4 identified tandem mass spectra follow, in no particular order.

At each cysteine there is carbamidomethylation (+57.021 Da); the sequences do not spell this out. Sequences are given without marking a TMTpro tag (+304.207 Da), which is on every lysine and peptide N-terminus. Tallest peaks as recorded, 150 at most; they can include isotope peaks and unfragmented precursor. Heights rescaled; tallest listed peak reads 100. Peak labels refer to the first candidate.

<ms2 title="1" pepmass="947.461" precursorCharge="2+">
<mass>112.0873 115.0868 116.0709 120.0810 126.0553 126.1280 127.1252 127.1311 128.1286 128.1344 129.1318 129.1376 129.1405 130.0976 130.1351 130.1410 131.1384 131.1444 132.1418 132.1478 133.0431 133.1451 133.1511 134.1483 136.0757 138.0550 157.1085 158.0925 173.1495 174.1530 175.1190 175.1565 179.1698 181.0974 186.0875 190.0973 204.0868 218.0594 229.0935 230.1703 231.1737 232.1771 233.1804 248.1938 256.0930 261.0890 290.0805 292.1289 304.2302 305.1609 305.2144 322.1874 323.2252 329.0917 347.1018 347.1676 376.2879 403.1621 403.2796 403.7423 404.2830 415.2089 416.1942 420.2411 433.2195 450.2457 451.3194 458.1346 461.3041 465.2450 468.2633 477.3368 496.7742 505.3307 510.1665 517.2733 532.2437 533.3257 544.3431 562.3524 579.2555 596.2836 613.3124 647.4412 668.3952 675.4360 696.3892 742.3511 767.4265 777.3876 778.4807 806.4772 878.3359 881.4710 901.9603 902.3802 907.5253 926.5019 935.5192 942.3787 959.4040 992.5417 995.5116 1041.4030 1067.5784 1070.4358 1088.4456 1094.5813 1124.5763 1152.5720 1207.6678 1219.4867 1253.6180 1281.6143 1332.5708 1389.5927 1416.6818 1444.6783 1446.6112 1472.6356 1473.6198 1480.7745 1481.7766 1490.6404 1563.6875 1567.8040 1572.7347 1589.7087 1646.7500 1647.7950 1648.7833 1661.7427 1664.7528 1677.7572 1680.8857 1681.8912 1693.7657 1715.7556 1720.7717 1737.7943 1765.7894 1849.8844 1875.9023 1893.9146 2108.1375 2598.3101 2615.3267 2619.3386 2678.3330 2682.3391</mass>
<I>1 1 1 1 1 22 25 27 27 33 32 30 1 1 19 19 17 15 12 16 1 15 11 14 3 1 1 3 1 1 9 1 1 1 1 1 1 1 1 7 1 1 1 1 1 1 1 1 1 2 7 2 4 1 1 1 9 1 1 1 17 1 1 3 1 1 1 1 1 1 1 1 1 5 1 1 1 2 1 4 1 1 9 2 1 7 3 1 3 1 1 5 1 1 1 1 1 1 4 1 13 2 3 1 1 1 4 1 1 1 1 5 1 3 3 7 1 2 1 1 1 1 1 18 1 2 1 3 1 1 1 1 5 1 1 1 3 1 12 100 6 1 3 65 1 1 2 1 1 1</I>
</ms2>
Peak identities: 175.1190 is y1 +R | 322.1874 is y2 +F | 450.2457 is y3 +Q | 613.3124 is y4 +Y | 742.3511 is y5 +E | 902.3802 is y6 +C | 959.4040 is y7 +G | 1088.4456 is y8 +E | 1219.4867 is y9 +M | 1332.5708 is y10 +L | 1389.5927 is y11 +G | 1490.6404 is y12 +T | 404.2830 is b1 +V | 505.3307 is b2 +T | 562.3524 is b3 +G | 675.4360 is b4 +L | 806.4772 is b5 +M | 935.5192 is b6 +E | 992.5417 is b7 +G | 1152.5720 is b8 +C | 1281.6143 is b9 +E | 1444.6783 is b10 +Y | 1572.7347 is b11 +Q | 157.1085 is y1-18 | 158.0925 is y1-17 | 305.1609 is y2-17 | 433.2195 is y3-17 | 596.2836 is y4-17 | 942.3787 is y7-17 | 1070.4358 is y8-18 | 1472.6356 is y12-18 | 1473.6198 is y12-17 | 544.3431 is b3-18 | 376.2879 is a1 | 477.3368 is a2 | 647.4412 is a4 | 778.4807 is a5 | 907.5253 is a6 | 1124.5763 is a8 | 1253.6180 is a9 | 1416.6818 is a10 | 1893.9146 is parent | 329.0917 is internal EGC-18 | 347.1018 is internal EGC | 510.1665 is internal GCEY | 112.0873 is imm(R-17) | 120.0810 is imm(F) | 133.0431 is imm(C(cam)) | 136.0757 is imm(Y) | 305.2144 is whole tag | 126.1280 is reporter ion | 127.1252 is reporter ion | 127.1311 is reporter ion | 128.1286 is reporter ion | 128.1344 is reporter ion | 129.1318 is reporter ion | 129.1376 is reporter ion | 129.1405 is reporter ion | 130.1351 is reporter ion | 130.1410 is reporter ion | 131.1384 is reporter ion | 131.1444 is reporter ion | 132.1418 is reporter ion | 132.1478 is reporter ion | 133.1451 is reporter ion | 133.1511 is reporter ion | 134.1483 is reporter ion
First choice: VTGLMEGCEYQFR (firm)
Theoretical neutral mass: 1892.9085 Da | Matched intensity: 73% | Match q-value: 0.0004 | Protein: Titin (TTN, A0A9F5I8Y1) | Precursor neutral mass: 1892.907 Da | Residues the ladder does not order: none

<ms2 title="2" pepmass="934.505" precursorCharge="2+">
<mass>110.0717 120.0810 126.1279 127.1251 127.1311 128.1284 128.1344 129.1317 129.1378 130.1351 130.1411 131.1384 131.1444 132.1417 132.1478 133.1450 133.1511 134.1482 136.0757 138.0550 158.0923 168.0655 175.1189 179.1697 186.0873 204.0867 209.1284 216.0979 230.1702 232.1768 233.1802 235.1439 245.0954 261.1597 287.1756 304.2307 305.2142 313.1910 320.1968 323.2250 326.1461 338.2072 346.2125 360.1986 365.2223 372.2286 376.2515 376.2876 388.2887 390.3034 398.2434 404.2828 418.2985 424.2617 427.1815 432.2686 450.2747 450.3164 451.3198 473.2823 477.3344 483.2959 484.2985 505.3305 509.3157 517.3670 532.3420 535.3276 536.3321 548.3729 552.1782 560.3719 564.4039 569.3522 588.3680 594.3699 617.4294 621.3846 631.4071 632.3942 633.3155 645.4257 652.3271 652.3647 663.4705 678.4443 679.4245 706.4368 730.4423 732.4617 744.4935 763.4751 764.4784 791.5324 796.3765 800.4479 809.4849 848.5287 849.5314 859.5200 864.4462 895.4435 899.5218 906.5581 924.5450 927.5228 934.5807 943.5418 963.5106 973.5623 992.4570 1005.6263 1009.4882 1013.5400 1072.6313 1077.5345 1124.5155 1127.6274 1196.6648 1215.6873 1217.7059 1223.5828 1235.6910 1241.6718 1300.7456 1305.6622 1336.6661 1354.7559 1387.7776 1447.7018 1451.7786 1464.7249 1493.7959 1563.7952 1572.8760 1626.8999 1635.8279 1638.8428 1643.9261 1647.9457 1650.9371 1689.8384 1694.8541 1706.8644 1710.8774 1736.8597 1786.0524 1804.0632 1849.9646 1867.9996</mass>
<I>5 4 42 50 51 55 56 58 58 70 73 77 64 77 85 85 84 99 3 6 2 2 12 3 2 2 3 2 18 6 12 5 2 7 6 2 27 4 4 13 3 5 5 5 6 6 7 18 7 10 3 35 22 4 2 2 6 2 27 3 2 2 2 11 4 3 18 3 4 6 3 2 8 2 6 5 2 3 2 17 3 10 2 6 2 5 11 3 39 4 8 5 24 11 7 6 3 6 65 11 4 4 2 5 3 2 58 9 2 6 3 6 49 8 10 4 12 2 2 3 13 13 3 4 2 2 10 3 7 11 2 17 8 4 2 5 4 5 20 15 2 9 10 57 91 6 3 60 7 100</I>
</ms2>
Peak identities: 175.1189 is y1 +R | 360.1986 is y3 +GQ | 473.2823 is y4 +I | 633.3155 is y5 +C | 796.3765 is y6 +Y | 895.4435 is y7 +V | 1009.4882 is y8 +N | 1124.5155 is y9 +D | 1223.5828 is y10 +V | 1336.6661 is y11 +L | 1464.7249 is y12 +Q | 404.2828 is b1 +V | 532.3420 is b2 +Q | 645.4257 is b3 +L | 744.4935 is b4 +V | 859.5200 is b5 +D | 973.5623 is b6 +N | 1072.6313 is b7 +V | 1235.6910 is b8 +Y | 158.0923 is y1-17 | 992.4570 is y8-17 | 1447.7018 is y12-17 | 376.2876 is a1 | 617.4294 is a3 | 1867.9996 is parent | 136.0757 is imm(Y) | 305.2142 is whole tag | 126.1279 is reporter ion | 127.1251 is reporter ion | 127.1311 is reporter ion | 128.1284 is reporter ion | 128.1344 is reporter ion | 129.1317 is reporter ion | 129.1378 is reporter ion | 130.1351 is reporter ion | 130.1411 is reporter ion | 131.1384 is reporter ion | 131.1444 is reporter ion | 132.1417 is reporter ion | 132.1478 is reporter ion | 133.1450 is reporter ion | 133.1511 is reporter ion | 134.1482 is reporter ion
First choice: VQLVDNVYCIGQR (firm)
Theoretical neutral mass: 1866.9947 Da | Matched intensity: 61% | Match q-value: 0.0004 | Protein: Cytoplasmic protein (NCK2, A0A9F2WKB6) | Precursor neutral mass: 1866.995 Da | Residues the ladder does not order: G11-Q12

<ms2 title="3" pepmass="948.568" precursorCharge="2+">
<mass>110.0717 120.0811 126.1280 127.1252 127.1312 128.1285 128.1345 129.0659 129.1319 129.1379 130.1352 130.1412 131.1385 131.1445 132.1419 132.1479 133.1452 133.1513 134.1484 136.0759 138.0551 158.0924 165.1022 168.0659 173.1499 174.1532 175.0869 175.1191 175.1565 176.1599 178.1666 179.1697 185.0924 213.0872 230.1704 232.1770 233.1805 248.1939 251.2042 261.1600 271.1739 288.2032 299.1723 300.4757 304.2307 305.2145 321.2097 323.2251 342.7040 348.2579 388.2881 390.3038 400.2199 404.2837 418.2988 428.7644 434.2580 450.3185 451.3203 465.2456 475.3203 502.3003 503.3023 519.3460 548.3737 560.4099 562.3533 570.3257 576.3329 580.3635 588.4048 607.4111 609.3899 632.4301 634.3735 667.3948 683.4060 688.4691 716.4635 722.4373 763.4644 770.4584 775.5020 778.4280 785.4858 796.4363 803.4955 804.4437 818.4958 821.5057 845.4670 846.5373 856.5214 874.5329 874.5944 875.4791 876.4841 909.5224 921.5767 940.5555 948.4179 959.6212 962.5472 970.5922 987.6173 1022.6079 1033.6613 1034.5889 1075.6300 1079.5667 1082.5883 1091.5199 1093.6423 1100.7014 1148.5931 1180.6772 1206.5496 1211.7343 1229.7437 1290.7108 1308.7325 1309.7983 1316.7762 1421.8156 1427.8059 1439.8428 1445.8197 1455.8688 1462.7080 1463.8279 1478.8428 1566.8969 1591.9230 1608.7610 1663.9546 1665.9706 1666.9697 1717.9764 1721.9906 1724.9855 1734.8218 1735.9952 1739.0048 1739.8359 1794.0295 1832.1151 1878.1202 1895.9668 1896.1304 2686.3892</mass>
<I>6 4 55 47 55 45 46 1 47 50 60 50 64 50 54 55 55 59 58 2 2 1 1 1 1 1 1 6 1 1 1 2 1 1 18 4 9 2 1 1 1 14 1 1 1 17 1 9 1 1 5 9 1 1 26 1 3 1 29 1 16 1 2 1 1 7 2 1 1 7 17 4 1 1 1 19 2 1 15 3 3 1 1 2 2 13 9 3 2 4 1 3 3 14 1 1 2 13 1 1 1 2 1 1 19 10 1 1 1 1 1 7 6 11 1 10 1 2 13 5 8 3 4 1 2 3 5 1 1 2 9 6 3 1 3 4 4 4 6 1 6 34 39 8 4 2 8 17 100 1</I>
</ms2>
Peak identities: 451.3203 is y1 +K | 580.3635 is y2 +E | 667.3948 is y3 +S | 796.4363 is y4 +E | 909.5224 is y5 +L | 1022.6079 is y6 +L | 1093.6423 is y7 +A | 1180.6772 is y8 +S | 1308.7325 is y9 +Q | 1421.8156 is y10 +I | 1478.8428 is y11 +G | 418.2988 is b1 +L | 475.3203 is b2 +G | 588.4048 is b3 +I | 716.4635 is b4 +Q | 803.4955 is b5 +S | 874.5329 is b6 +A | 987.6173 is b7 +L | 1100.7014 is b8 +L | 1229.7437 is b9 +E | 1316.7762 is b10 +S | 1445.8197 is b11 +E | 562.3533 is y2-18 | 778.4280 is y4-18 | 1075.6300 is y7-18 | 785.4858 is b5-18 | 856.5214 is b6-18 | 970.5922 is b7-17 | 1211.7343 is b9-18 | 1427.8059 is b11-18 | 390.3038 is a1 | 560.4099 is a3 | 688.4691 is a4 | 775.5020 is a5 | 846.5373 is a6 | 959.6212 is a7 | 1896.1304 is parent | 299.1723 is internal GIQ | 400.2199 is internal IQSA | 305.2145 is whole tag | 126.1280 is reporter ion | 127.1252 is reporter ion | 127.1312 is reporter ion | 128.1285 is reporter ion | 128.1345 is reporter ion | 129.1319 is reporter ion | 129.1379 is reporter ion | 130.1352 is reporter ion | 130.1412 is reporter ion | 131.1385 is reporter ion | 131.1445 is reporter ion | 132.1419 is reporter ion | 132.1479 is reporter ion | 133.1452 is reporter ion | 133.1513 is reporter ion | 134.1484 is reporter ion
First choice: LGIQSALLESEK (firm)
Theoretical neutral mass: 1895.1225 Da | Matched intensity: 80% | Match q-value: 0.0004 | Protein: Glutaredoxin-related protein 5, mitochondrial (GLRX5, A0A9F2NVI1) | Precursor neutral mass: 1895.121 Da | Residues the ladder does not order: none

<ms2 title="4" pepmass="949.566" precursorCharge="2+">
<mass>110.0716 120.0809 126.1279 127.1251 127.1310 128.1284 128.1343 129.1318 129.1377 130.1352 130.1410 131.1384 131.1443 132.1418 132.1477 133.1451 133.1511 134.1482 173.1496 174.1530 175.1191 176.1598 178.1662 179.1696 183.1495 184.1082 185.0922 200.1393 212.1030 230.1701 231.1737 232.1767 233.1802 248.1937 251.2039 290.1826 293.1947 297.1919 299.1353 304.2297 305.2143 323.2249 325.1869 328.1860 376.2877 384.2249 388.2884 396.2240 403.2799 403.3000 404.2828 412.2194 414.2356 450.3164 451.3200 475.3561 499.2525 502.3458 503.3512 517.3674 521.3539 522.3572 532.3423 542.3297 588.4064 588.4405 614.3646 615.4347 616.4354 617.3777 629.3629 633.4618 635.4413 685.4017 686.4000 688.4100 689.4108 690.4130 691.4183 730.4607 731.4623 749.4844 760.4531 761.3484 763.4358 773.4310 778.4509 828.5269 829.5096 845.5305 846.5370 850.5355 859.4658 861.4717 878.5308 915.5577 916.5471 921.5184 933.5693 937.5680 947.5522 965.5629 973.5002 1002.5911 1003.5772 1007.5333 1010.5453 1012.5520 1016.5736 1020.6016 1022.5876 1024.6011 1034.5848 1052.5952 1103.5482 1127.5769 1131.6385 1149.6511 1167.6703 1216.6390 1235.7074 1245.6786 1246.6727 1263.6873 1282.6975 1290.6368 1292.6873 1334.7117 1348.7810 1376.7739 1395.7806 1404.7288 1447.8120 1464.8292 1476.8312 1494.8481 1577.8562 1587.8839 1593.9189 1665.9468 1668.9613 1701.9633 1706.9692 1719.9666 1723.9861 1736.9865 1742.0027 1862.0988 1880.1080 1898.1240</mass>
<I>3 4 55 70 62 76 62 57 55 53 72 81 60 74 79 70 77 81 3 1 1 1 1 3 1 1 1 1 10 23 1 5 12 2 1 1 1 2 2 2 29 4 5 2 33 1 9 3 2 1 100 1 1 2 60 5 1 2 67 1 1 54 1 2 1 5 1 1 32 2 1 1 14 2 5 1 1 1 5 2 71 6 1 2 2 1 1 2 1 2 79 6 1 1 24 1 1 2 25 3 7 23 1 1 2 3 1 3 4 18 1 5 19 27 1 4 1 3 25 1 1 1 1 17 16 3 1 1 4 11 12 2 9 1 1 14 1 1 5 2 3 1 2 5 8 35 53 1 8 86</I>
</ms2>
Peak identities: 451.3200 is y1 +K | 522.3572 is y2 +A | 635.4413 is y3 +I | 749.4844 is y4 +N | 846.5370 is y5 +P | 933.5693 is y6 +S | 1020.6016 is y7 +S | 1167.6703 is y8 +F | 1282.6975 is y9 +D | 1395.7806 is y10 +I | 1494.8481 is y11 +V | 404.2828 is b1 +V | 503.3512 is b2 +V | 616.4354 is b3 +I | 731.4623 is b4 +D | 878.5308 is b5 +F | 965.5629 is b6 +S | 1052.5952 is b7 +S | 1149.6511 is b8 +P | 1263.6873 is b9 +N | 1376.7739 is b10 +I | 1447.8120 is b11 +A | 829.5096 is y5-17 | 915.5577 is y6-18 | 916.5471 is y6-17 | 1002.5911 is y7-18 | 1003.5772 is y7-17 | 1476.8312 is y11-18 | 947.5522 is b6-18 | 1034.5848 is b7-18 | 1131.6385 is b8-18 | 1245.6786 is b9-18 | 1246.6727 is b9-17 | 376.2877 is a1 | 475.3561 is a2 | 588.4405 is a3 | 850.5355 is a5 | 937.5680 is a6 | 1024.6011 is a7 | 1348.7810 is a10 | 1898.1240 is parent | 184.1082 is internal PN-28 | 185.0922 is internal SP | 212.1030 is internal PN | 299.1353 is internal SPN | 325.1869 is internal PNI | 328.1860 is internal VID | 396.2240 is internal PNIA | 412.2194 is internal SPNI | 120.0809 is imm(F) | 305.2143 is whole tag | 126.1279 is reporter ion | 127.1251 is reporter ion | 127.1310 is reporter ion | 128.1284 is reporter ion | 128.1343 is reporter ion | 129.1318 is reporter ion | 129.1377 is reporter ion | 130.1352 is reporter ion | 130.1410 is reporter ion | 131.1384 is reporter ion | 131.1443 is reporter ion | 132.1418 is reporter ion | 132.1477 is reporter ion | 133.1451 is reporter ion | 133.1511 is reporter ion | 134.1482 is reporter ion
First choice: VVIDFSSPNIAK (firm)
Theoretical neutral mass: 1897.1170 Da | Matched intensity: 88% | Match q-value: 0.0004 | Protein: Arginine--tRNA ligase, cytoplasmic (RARS, A0A9F2KUR9) | Precursor neutral mass: 1897.117 Da | Residues the ladder does not order: none

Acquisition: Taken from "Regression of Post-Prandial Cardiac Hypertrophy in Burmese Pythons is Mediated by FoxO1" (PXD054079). The sample is from Python bivittatus. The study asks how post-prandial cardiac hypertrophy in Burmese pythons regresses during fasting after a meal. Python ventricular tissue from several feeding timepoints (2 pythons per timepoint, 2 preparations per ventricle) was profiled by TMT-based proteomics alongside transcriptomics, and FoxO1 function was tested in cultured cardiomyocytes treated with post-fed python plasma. Digestion protease: trypsin. The instrument was Q Exactive HF-X. Charge deconvolution was applied to those fragments whose charge was readable.